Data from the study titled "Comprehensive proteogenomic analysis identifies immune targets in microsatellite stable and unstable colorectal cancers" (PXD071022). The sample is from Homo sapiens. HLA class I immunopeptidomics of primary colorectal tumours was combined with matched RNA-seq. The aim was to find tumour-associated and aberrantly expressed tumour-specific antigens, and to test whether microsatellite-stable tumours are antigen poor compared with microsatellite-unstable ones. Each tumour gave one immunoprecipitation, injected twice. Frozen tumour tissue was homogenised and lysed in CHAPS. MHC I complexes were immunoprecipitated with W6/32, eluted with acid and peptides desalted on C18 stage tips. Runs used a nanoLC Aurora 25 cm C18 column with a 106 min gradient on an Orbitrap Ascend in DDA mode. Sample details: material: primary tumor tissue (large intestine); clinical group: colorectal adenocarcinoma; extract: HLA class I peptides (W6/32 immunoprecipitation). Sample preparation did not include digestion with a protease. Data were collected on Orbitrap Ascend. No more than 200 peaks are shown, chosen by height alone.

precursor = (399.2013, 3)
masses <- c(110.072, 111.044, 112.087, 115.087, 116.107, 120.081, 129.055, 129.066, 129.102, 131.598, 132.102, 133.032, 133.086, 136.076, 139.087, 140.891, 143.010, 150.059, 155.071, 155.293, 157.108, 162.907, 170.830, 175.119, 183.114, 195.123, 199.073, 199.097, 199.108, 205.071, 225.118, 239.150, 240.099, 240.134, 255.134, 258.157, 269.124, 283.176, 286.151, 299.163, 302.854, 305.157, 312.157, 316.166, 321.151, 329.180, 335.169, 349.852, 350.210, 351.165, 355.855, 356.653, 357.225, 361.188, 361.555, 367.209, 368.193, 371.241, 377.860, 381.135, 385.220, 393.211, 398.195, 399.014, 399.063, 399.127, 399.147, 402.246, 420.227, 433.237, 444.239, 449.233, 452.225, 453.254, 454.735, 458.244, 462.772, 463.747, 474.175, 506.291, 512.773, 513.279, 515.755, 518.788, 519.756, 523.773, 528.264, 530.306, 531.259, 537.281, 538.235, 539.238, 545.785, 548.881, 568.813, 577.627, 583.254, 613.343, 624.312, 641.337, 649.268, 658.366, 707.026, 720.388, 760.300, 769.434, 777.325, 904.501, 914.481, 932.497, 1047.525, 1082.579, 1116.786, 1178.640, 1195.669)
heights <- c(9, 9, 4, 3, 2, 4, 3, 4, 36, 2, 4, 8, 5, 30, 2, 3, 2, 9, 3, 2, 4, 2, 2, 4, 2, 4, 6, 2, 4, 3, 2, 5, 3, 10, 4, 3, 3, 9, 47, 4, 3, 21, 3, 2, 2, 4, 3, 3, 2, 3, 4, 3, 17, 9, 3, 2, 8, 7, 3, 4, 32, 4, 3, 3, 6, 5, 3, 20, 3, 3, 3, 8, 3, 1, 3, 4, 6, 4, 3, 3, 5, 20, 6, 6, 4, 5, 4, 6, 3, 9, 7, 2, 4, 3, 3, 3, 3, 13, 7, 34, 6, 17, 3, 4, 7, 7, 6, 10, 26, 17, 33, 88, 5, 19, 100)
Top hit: REVQQKYNM
P(correct): 99%
Modifications: none; Chemical formula: C50H82N16O16S; Monoisotopic mass: 1194.5815 Da; Mass error: +0.4 ppm; Intensity explained: 31%; Bonds covered: 7 of 8; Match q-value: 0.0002; Protein match: Rho GTPase-activating protein 1 (ARHGAP1, Q07960); Organism: Homo sapiens; Observed mass: 1194.582 Da; Order taken from the database: R1-E2
Peaks accounted for:
b(2) 286.151
b(5) 641.337
b(3) 385.220
immonium Y 136.076
b(7)-18 914.481
b(4) 513.279
a(3) 357.225
b(7) 932.497
a(5) 613.343
a(7) 904.501
y(1) 150.059
b(3)-17 368.193
y(4)-17 538.235
b(6) 769.434
b(5)-17 624.312
b(8)^2 523.773
immonium R-17 112.087
int QKY 420.227
b(2)-17 269.124
a(2) 258.157
b(3)-18 367.209
y(4)-17 iso1 539.238